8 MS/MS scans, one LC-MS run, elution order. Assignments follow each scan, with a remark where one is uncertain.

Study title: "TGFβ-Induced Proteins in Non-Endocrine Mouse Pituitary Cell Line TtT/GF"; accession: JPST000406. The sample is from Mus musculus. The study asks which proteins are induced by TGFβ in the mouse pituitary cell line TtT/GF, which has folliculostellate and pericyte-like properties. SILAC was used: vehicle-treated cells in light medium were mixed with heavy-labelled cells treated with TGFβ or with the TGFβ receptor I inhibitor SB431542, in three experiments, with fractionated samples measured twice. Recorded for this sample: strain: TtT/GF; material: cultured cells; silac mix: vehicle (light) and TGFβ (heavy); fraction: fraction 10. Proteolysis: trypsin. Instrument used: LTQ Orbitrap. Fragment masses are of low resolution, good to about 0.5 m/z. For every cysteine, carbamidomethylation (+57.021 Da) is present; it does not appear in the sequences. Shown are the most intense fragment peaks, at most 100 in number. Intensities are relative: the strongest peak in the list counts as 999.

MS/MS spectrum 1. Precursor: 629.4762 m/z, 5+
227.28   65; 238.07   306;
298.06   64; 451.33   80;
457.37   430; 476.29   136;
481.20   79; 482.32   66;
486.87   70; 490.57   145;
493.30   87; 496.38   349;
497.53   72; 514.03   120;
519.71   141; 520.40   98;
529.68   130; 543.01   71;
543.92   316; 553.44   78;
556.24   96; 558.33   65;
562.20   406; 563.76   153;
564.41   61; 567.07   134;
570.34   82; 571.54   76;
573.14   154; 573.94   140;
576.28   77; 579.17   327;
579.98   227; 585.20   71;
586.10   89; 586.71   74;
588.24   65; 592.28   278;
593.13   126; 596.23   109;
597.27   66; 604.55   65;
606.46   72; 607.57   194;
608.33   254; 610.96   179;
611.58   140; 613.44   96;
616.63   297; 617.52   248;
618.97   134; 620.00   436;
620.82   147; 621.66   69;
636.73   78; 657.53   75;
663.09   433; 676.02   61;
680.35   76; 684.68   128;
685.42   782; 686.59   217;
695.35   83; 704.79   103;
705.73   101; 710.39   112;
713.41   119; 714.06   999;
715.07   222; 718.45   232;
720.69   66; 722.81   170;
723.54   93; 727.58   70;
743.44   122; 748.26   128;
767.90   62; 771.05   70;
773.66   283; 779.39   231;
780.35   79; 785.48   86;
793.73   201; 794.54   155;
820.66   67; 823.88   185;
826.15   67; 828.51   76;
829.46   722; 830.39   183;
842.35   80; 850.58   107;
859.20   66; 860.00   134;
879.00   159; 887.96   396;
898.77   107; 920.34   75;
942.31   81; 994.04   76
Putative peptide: CEHSQALHCHPEACGPDATCVNR(+6.02)PDGR(+6.02)
Probability correct: 99%
Alternative assignments: n/a
Bond coverage: 10 of 26; Protein: Basement membrane-specific heparan sulfate proteoglycan core protein (Hspg2, E9PZ16); Measured neutral mass: 3142.345 Da
What each peak is: y13 2+ = 714.06, y12 2+ = 685.42, y15 2+ = 829.46, b17 3+ = 663.09, b9 2+ = 562.20, b15 2+ = 887.96, y9 2+ = 543.92, y2 = 238.07, b13 2+ = 779.39, b4 = 514.03, b6 = 713.41, b6-H2O = 695.35, b17 2+ = 994.04

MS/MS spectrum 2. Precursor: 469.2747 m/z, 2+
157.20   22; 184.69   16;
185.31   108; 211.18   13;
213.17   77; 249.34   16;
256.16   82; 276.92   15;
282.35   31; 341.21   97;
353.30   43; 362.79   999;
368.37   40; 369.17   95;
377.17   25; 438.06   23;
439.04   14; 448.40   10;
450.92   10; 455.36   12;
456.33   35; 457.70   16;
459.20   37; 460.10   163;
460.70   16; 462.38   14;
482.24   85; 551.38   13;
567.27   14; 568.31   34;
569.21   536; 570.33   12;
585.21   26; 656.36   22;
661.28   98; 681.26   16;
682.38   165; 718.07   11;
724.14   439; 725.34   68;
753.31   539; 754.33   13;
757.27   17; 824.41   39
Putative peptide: LAAISEATR(+6.02)
Probability correct: 99%
Alternative assignments: n/a
Bond coverage: 7 of 8; Protein: Plectin (Plec, Q9QXS1); Measured neutral mass: 936.535 Da
What each peak is: y7 = 753.31, y5 = 569.21, y6 = 682.38, parent-H2O 2+ = 460.10, b2 = 185.31, a4 = 341.21, b4 = 369.17, y4 = 482.24, b3 = 256.16, y3 = 353.30, y7-H2O 2+ = 368.37, y8 = 824.41, b5 = 456.33, b6-NH3 = 568.31, y2 = 282.35, b6 = 585.21, y7 2+ = 377.17, b5-H2O = 438.06, a2 = 157.20, b7 = 656.36, y7 13C = 754.33, y5 13C = 570.33

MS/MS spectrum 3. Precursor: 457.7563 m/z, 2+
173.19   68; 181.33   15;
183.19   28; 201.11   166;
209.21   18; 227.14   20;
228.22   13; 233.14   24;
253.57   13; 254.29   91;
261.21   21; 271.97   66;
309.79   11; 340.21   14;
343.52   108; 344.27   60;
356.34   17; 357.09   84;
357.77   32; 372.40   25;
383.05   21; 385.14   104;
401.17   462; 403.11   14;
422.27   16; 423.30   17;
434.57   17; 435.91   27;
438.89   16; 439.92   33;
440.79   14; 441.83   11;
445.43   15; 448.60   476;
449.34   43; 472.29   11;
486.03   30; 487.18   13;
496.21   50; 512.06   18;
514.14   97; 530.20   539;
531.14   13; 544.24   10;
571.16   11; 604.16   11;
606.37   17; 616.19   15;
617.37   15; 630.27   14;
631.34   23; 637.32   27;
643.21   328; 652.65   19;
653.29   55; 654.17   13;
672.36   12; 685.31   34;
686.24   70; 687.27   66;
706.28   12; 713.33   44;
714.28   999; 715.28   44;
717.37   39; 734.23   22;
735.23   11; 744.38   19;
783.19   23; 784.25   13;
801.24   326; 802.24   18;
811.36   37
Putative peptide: ISALEGYR(+6.02)
Probability correct: 99%
Alternative assignments: n/a
Bond coverage: 6 of 7; Protein: Asparagine--tRNA ligase, cytoplasmic (Nars1, Q8BP47); Measured neutral mass: 913.498 Da
What each peak is: y6 = 714.28, y4 = 530.20, parent-H2O 2+ = 448.60, y3 = 401.17, y5 = 643.21, y7 = 801.24, b2 = 201.11, b4 = 385.14, b5 = 514.14, b3 = 271.97, b5-H2O = 496.21, y6 13C = 715.28, y6 2+ = 357.77, b7 = 734.23, y3-H2O = 383.05, y7 13C = 802.24, y4 13C = 531.14, b7 13C = 735.23

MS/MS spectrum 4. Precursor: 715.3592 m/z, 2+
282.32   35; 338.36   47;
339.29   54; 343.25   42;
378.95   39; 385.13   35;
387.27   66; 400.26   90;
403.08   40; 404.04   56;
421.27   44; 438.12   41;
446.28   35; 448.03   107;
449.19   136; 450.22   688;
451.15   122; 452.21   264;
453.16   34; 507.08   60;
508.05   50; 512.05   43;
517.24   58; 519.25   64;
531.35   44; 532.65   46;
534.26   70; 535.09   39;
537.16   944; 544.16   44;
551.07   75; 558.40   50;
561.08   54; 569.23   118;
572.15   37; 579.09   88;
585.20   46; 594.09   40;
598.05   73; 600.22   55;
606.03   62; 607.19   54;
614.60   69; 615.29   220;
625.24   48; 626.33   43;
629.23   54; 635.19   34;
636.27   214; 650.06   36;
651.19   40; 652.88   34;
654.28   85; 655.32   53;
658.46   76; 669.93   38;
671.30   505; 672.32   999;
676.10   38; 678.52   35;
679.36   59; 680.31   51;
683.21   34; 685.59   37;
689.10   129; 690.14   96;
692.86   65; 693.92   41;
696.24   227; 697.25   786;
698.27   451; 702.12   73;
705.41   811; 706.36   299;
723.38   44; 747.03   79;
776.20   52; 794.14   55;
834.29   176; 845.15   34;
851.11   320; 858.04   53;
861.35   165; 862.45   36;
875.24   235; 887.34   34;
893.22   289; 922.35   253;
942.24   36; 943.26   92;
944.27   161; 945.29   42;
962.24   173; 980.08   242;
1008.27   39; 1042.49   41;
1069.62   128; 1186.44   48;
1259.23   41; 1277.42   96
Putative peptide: LSCFAQSVSPAEK(+6.02)
Probability correct: 99%
Alternative assignments: n/a
Bond coverage: 9 of 12; Protein: Fascin (Fscn1, Q61553); Measured neutral mass: 1428.704 Da
What each peak is: y5 = 537.16, y4 = 450.22, y8 = 851.11, b8 = 893.22, y9 = 922.35, b9 = 980.08, b8-H2O = 875.24, y11 2+ = 615.29, y6 = 636.27, y8-NH3 = 834.29, b9-H2O = 962.24, b6-H2O = 689.10, y10 = 1069.62, y4 13C = 451.15, b12 = 1277.42, b5 = 579.09, a5 = 551.07, y5-H2O = 519.25, b7 = 794.14, b5-H2O = 561.08, b7-H2O = 776.20, y7 = 723.38

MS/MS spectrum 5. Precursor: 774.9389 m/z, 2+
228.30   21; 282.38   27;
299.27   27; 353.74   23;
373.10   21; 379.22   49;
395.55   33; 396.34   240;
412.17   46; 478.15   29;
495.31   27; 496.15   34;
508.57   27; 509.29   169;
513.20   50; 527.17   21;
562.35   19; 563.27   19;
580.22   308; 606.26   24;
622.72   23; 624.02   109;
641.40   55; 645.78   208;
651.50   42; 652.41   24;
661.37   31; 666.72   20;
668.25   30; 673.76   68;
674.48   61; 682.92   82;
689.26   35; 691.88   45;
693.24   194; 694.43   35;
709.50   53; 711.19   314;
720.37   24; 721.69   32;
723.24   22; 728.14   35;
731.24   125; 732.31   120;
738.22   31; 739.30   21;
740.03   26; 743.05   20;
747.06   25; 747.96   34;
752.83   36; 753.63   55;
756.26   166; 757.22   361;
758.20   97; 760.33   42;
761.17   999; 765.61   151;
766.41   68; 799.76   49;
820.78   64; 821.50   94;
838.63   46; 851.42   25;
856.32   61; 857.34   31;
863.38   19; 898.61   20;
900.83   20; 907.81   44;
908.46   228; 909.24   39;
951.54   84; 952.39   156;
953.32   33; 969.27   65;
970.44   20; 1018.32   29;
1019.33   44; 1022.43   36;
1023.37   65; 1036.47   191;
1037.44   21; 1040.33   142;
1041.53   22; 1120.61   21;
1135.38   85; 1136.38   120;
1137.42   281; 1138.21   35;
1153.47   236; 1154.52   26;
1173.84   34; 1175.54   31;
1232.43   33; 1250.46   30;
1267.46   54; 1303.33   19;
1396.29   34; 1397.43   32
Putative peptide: DVVAQQESILALEK(+6.02)
Probability correct: 85%
Alternative assignments: n/a
Bond coverage: 2 of 13; Protein: Transcription initiation factor TFIID subunit 2 (Taf2, Q8C176); Measured neutral mass: 1547.863 Da
What each peak is: b11-NH3 = 1137.42, y8 = 908.46, y9 = 1036.47, b9-H2O = 952.39, y6-H2O = 674.48, b6 = 641.40, b5 = 513.20, b5-NH3 = 496.15, b5-H2O = 495.31, y9 13C = 1037.44, y5-NH3 = 562.35

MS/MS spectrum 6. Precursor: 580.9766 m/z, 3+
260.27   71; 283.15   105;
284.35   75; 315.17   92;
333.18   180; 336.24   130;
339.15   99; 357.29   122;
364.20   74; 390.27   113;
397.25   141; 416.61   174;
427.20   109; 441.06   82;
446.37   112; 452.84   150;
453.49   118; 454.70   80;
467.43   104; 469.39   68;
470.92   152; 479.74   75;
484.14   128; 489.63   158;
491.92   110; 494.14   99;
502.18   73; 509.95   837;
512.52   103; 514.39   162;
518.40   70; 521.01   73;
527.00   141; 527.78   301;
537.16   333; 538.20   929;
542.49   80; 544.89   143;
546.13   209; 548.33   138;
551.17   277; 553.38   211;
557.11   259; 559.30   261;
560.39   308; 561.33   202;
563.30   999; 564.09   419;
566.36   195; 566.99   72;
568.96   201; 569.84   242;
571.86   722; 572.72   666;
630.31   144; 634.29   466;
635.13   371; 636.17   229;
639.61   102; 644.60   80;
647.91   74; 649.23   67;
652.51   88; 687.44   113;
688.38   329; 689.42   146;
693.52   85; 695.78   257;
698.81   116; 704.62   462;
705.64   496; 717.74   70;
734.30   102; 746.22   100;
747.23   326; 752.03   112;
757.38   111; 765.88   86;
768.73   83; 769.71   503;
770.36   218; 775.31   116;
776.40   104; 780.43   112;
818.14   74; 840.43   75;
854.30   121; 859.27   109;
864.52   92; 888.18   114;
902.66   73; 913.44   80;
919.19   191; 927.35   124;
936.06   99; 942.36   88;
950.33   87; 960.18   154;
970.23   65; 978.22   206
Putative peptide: VSHVSTGGGASLELLEGK
Probability correct: 60%
Alternative assignments: n/a
Measured neutral mass: 1739.908 Da
What each peak is: b16 2+ = 769.71, b15 2+ = 704.62, y11 2+ = 537.16, y6 = 688.38, y5 = 559.30, y3 = 333.18, b11 2+ = 470.92, y6 13C = 689.42, y4 = 446.37, b10 2+ = 427.20, b12-H2O 2+ = 518.40

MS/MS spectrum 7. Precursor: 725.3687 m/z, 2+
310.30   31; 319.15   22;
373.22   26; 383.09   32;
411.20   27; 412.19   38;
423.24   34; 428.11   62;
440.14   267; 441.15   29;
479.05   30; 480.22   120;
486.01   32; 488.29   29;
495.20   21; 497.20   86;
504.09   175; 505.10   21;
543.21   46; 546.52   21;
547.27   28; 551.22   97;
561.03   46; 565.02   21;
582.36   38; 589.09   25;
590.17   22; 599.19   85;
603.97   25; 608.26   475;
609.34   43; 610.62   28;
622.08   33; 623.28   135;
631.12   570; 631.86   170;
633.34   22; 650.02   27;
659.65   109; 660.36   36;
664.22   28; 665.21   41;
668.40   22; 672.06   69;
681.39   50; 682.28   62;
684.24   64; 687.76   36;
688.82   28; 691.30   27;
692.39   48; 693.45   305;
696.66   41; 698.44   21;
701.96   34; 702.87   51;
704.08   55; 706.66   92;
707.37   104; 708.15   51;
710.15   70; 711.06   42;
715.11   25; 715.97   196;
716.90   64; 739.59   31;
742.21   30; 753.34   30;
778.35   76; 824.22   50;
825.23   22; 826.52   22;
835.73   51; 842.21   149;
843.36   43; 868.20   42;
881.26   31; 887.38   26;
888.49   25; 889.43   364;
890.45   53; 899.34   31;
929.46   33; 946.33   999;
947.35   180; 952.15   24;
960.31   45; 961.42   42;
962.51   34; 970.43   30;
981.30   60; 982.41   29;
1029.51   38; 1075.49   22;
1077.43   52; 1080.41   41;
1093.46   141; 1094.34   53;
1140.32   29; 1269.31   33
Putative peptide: MGPAM(+15.99)GPALGAGIER(+6.02)
Probability correct: 95%
Alternative assignments: n/a
Bond coverage: 9 of 14; Protein: Heterogeneous nuclear ribonucleoprotein M (Hnrnpm, Q9D0E1); Measured neutral mass: 1448.723 Da
What each peak is: y10 = 946.33, y13 2+ = 631.12, y6 = 608.26, y9 = 889.43, y10 13C = 947.35, b5 = 504.09, b9 = 842.21, y11 = 1093.46, y4 = 480.22, y14 2+ = 659.65, y5 = 551.22, y11 13C = 1094.34, y9 13C = 890.45, b9-H2O = 824.22, b6 = 561.03, b6-H2O = 543.21, b9 13C = 843.36, y6 13C = 609.34, y3 = 423.24, y10-NH3 = 929.46, b5-H2O = 486.01, b10 = 899.34, b10-H2O = 881.26, b11 = 970.43, b9-H2O 13C = 825.23, y11-H2O = 1075.49, b5 13C = 505.10

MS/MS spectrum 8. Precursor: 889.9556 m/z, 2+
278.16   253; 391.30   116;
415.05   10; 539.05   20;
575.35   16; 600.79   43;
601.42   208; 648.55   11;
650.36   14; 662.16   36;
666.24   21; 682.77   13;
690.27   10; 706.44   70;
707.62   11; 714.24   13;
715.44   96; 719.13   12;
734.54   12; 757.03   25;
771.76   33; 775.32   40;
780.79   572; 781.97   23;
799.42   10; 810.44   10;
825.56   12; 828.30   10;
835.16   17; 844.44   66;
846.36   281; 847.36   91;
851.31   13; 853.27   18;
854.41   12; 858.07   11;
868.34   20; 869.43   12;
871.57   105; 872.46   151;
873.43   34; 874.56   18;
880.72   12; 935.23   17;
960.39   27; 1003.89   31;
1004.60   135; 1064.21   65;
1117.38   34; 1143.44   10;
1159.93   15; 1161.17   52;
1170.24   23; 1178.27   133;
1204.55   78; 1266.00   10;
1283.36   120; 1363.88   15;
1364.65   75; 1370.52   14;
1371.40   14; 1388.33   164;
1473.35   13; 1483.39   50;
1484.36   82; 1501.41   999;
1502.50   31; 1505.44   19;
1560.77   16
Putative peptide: FAPVCSICENPIIPR(+6.02)
Probability correct: 99%
Alternative assignments: n/a
Bond coverage: 10 of 14; Protein: Filamin-binding LIM protein 1 (Fblim1, Q71FD7); Measured neutral mass: 1777.897 Da
What each peak is: b13 = 1501.41, y13 2+ = 780.79, y2 = 278.16, y5 = 601.42, b12 = 1388.33, y8 = 1004.60, b10 = 1178.27, y3 = 391.30, y6 = 715.44, y10 = 1204.55, y11 = 1364.65, y7 = 844.44, b9 = 1064.21, b7 = 775.32, b6 = 662.16, y9 = 1117.38, y13-H2O 2+ = 771.76, b13 13C = 1502.50